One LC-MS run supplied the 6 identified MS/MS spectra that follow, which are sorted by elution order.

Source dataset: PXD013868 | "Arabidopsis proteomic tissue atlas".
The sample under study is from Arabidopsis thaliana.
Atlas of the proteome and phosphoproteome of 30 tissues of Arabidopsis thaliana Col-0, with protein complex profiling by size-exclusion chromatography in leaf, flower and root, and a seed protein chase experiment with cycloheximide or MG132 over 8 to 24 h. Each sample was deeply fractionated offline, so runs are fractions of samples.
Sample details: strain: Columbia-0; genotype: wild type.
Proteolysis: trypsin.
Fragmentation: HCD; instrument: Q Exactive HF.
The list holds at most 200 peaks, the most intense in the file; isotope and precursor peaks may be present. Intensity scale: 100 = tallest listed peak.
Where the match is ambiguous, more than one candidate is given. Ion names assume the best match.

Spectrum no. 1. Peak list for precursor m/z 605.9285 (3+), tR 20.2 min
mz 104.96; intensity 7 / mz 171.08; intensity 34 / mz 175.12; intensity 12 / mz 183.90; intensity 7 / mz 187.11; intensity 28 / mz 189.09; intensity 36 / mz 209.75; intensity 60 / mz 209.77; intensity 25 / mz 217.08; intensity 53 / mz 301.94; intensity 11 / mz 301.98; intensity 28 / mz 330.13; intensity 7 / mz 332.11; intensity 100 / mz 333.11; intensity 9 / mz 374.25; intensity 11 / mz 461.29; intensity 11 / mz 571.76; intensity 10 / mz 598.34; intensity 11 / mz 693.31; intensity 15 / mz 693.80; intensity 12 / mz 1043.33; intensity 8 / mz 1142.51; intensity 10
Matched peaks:
175.12 y1 +R
374.25 y3 +AK
461.29 y4 +S
598.34 y5 +H
1142.51 y10
571.76 y10++
693.31 y12++ +NE
217.08 b2 +TD
332.11 b3 +D
189.09 a2
330.13 int DDV
333.11 b3 isotope
693.80 y12++ isotope
Candidate sequences:
* TDDVNEGNDEEHSAKR | 0.99
Mods: none; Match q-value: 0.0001

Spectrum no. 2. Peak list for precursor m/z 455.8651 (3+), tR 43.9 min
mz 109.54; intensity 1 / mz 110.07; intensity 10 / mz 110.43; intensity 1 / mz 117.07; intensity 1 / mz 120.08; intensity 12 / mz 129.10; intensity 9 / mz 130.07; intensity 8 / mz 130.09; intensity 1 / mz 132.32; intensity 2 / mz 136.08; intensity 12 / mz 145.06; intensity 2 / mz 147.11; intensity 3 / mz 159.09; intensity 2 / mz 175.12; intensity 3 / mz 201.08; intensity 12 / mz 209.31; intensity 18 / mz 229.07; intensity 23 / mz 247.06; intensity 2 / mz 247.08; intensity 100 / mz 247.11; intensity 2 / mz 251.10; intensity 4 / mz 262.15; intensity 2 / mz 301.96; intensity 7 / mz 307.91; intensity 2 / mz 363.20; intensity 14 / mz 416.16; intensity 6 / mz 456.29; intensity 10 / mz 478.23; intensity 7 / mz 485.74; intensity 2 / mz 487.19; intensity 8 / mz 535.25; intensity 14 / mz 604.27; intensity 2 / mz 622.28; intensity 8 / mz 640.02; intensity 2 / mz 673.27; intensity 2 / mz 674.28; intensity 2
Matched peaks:
175.12 y1 +R
262.15 y2 +S
363.20 y3 +T
478.23 y4 +D
535.25 y5 +G
622.28 y6 +S
416.16 b3 +DYH
487.19 b4 +A
673.27 b5 +W
604.27 y6-H2O
251.10 a2
110.07 imm(H)
136.08 imm(Y)
159.09 imm(W)
Candidate sequences:
* DYHAWASGDTSR | 0.99
Mods: none; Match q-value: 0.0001; Species: Arabidopsis thaliana

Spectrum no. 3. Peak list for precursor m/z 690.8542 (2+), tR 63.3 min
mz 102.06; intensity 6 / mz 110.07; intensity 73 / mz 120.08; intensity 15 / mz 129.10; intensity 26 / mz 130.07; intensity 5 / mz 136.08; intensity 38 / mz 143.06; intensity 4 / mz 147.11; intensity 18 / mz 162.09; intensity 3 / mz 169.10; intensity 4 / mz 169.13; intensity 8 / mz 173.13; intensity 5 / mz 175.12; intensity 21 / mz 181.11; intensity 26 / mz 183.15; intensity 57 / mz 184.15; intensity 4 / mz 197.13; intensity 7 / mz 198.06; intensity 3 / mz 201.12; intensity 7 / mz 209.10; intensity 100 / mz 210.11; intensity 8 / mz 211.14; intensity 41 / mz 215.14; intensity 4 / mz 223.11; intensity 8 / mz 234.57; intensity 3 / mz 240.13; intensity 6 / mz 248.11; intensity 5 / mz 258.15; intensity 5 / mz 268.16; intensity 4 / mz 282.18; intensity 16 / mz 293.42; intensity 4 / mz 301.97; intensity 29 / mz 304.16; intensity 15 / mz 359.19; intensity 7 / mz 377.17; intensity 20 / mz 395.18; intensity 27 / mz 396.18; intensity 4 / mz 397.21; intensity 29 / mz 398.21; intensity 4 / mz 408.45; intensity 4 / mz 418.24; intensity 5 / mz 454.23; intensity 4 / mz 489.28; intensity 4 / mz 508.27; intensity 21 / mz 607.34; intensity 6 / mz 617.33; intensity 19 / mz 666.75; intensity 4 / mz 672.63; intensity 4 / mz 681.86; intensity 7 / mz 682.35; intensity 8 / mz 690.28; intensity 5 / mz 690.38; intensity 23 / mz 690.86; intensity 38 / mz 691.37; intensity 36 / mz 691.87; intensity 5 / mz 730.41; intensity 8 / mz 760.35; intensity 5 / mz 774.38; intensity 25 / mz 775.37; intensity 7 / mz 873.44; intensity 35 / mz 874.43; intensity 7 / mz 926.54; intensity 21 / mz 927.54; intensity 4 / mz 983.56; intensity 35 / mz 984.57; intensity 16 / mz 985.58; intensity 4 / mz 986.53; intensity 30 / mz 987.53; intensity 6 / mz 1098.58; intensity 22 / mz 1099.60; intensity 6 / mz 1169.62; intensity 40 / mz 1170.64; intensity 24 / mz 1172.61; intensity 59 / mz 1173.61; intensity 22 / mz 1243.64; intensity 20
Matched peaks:
175.12 y1 +R
304.16 y2 +E
774.38 y7
873.44 y8 +V
986.53 y9 +I
1172.61 y10 +W
1243.64 y11 +A
209.10 b2 +HA
395.18 b3 +W
508.27 b4 +I
607.34 b5 +V
377.17 b3-H2O
181.11 a2
682.35 p-NH3++
102.06 imm(E)
110.07 imm(H)
210.11 b2 isotope
396.18 b3 isotope
775.37 y7 isotope
987.53 y9 isotope
1173.61 y10 isotope
Candidate sequences:
* HAWIVGNGLEER | 0.99
Mods: none; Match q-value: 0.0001

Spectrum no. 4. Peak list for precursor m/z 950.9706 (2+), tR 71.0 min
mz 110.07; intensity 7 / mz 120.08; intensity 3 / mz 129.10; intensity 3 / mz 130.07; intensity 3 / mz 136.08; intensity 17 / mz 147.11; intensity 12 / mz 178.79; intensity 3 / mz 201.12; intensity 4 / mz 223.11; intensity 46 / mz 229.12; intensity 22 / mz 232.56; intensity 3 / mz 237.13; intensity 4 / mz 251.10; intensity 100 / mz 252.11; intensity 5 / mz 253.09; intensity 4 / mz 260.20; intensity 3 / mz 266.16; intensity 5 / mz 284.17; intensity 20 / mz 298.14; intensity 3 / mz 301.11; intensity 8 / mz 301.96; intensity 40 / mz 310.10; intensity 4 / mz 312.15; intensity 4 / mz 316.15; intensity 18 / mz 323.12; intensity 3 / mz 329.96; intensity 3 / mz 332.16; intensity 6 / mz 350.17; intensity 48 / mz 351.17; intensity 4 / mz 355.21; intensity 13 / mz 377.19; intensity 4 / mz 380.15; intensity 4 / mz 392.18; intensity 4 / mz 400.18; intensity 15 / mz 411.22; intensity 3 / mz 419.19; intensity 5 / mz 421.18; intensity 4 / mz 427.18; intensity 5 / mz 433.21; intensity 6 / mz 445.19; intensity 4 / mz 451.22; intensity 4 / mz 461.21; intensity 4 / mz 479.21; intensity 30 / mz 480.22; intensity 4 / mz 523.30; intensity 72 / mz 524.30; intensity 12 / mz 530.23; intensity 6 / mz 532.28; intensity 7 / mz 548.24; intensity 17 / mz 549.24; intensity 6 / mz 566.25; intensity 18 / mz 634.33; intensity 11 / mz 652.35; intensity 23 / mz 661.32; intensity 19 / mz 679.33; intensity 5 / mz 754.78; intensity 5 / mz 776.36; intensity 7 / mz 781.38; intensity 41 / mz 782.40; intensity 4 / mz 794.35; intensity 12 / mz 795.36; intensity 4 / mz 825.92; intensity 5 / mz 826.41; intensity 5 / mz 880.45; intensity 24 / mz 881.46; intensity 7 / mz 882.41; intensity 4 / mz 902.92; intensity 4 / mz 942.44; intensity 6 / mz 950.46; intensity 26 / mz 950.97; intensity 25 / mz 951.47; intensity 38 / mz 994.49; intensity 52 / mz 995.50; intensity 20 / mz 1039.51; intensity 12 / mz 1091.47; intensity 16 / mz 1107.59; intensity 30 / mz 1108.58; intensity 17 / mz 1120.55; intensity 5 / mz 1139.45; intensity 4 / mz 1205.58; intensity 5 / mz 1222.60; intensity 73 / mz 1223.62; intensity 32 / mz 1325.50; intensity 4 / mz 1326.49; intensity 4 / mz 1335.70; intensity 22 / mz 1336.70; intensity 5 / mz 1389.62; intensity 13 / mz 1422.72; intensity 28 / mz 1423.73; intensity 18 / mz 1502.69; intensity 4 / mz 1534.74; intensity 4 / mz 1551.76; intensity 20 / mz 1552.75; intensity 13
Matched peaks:
147.11 y1 +K
284.17 y2 +H
355.21 y3 +A
523.30 y5 +PA
652.35 y6 +E
781.38 y7 +E
880.45 y8 +V
994.49 y9 +N
1107.59 y10 +L
1222.60 y11 +D
1335.70 y12 +I
1422.72 y13 +S
1551.76 y14 +E
825.92 y15++ +V
251.10 b2 +SY
350.17 b3 +V
479.21 b4 +E
566.25 b5 +S
679.33 b6 +I
794.35 b7 +D
1120.55 b10 +LNV
129.10 y1-H2O
266.16 y2-H2O
634.33 y6-H2O
1205.58 y11-NH3
1534.74 y14-NH3
332.16 b3-H2O
461.21 b4-H2O
548.24 b5-H2O
661.32 b6-H2O
223.11 a2
451.22 a4
942.44 p-NH3++
950.97 p++
201.12 int SI
229.12 int VE
298.14 int EPA
316.15 int VES
377.19 int PAAH
392.18 int YVE
427.18 int EEPA
445.19 int ESID
110.07 imm(H)
136.08 imm(Y)
252.11 b2 isotope
351.17 b3 isotope
480.22 b4 isotope
524.30 y5 isotope
549.24 b5-H2O isotope
795.36 b7 isotope
826.41 y15++ isotope
951.47 p++ isotope
995.50 y9 isotope
1108.58 y10 isotope
1336.70 y12 isotope
1423.73 y13 isotope
1552.75 y14 isotope
Candidate sequences:
* SYVESIDLNVEEPAAHK | 0.99
Mods: none; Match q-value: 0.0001

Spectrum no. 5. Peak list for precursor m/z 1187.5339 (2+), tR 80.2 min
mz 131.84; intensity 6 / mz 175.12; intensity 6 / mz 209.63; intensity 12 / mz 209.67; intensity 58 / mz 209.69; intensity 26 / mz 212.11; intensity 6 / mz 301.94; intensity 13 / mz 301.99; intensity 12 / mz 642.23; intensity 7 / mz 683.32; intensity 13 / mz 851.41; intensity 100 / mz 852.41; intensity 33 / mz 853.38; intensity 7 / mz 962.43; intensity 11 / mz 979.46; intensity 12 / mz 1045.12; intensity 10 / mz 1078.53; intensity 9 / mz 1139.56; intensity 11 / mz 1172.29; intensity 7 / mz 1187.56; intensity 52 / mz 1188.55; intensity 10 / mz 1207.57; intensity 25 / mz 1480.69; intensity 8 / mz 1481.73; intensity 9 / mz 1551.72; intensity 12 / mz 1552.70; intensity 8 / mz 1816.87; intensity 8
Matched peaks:
683.32 y6
851.41 y8 +PA
979.46 y9 +Q
1078.53 y10 +V
1207.57 y11 +E
1480.69 y13 +C(cam)I
1551.72 y14 +A
962.43 y9-NH3
852.41 y8 isotope
Candidate sequences:
* FANGDGNFAC(cam)IEVQPAGGQYMK | 0.90
Mods: carbamidomethylation on C10; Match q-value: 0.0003

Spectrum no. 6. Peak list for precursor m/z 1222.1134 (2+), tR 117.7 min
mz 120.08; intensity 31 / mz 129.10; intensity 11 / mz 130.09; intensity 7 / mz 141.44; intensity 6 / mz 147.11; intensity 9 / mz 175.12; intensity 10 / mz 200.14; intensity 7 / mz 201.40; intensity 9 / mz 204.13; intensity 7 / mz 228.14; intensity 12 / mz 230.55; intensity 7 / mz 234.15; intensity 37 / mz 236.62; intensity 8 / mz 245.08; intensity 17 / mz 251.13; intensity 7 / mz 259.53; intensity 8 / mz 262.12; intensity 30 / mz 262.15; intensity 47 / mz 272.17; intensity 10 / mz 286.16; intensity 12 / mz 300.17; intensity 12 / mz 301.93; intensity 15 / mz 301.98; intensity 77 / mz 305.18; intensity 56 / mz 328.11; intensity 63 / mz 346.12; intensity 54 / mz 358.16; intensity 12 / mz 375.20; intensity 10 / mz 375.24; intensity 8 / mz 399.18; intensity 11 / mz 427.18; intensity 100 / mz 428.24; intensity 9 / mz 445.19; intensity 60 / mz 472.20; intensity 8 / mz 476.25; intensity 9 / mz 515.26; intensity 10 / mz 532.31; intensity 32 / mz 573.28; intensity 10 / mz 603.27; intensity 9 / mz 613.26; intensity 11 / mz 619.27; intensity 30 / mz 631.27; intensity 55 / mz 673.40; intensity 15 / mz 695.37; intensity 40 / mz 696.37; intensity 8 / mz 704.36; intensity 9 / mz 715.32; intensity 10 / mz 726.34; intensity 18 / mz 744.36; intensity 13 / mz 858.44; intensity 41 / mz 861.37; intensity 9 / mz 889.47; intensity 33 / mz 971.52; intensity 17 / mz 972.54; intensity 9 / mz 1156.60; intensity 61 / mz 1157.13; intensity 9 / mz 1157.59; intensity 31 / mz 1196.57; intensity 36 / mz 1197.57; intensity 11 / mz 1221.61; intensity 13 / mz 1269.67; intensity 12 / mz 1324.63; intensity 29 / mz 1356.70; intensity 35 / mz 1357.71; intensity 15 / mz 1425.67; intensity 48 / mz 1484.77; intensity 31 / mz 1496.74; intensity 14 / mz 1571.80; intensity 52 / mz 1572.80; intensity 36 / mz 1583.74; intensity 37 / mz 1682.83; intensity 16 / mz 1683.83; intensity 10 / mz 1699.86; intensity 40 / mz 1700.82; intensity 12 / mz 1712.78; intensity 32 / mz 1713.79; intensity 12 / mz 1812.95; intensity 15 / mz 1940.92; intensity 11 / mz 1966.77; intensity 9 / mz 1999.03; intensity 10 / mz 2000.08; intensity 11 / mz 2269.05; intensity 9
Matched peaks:
147.11 y1 +K
234.15 y2 +S
305.18 y3 +A
532.31 y5 +NI
695.37 y6 +Y
858.44 y7 +Y
971.52 y8 +L
1156.60 y10 +GQ
1269.67 y11 +L
1356.70 y12 +S
1484.77 y14 +GA
1571.80 y15 +S
1699.86 y16 +Q
1812.95 y17 +I
1999.03 y18 +W
245.08 b2 +DE
346.12 b3 +T
445.19 b4 +V
631.27 b5 +W
744.36 b6 +I
129.10 y1-H2O
130.09 y1-NH3
1682.83 y16-NH3
328.11 b3-H2O
427.18 b4-H2O
613.26 b5-H2O
726.34 b6-H2O
200.14 int NI-CO
228.14 int NI
272.17 int WI-CO
286.16 int VW
300.17 int WI
515.26 int WIQS
1357.71 y12 isotope
1572.80 y15 isotope
1683.83 y16-NH3 isotope
Candidate sequences:
* DETVWIQSGASLGQLYYNIASK | 0.99
Mods: none; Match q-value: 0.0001